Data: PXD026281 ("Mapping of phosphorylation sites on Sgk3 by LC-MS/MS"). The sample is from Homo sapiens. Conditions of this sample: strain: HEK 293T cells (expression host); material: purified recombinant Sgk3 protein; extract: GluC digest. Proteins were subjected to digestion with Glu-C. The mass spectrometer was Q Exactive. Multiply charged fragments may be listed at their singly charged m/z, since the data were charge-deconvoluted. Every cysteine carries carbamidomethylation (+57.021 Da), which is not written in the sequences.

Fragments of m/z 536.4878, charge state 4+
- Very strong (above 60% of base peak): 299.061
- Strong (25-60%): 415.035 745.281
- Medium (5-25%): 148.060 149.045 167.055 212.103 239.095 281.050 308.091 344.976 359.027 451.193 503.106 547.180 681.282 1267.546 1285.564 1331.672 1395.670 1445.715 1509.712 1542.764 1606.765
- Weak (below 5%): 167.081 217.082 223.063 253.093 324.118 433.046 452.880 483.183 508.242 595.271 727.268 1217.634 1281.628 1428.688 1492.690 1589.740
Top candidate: TDKYSKFDENGLPTHDM(ox)E
Confidence: 90%
Mods: oxidation on M17
Chemical formula: C91H135N23O35S
Error: +0.4 ppm
Matched intensity: 20%
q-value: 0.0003
From protein: Cysteine--tRNA ligase, cytoplasmic (CARS1, P49589)
Residues: 695-712
Protein's organism: Homo sapiens
Observed mass: 2141.922 Da
Marked peaks:
y(1): 148.06
y(4): 547.18
y(6): 745.28
b(2): 217.08
b(4): 508.24
b(5): 595.27
b(11): 1285.56
y(4)-64: 483.18
y(6)-64: 681.28
y(6)-18: 727.27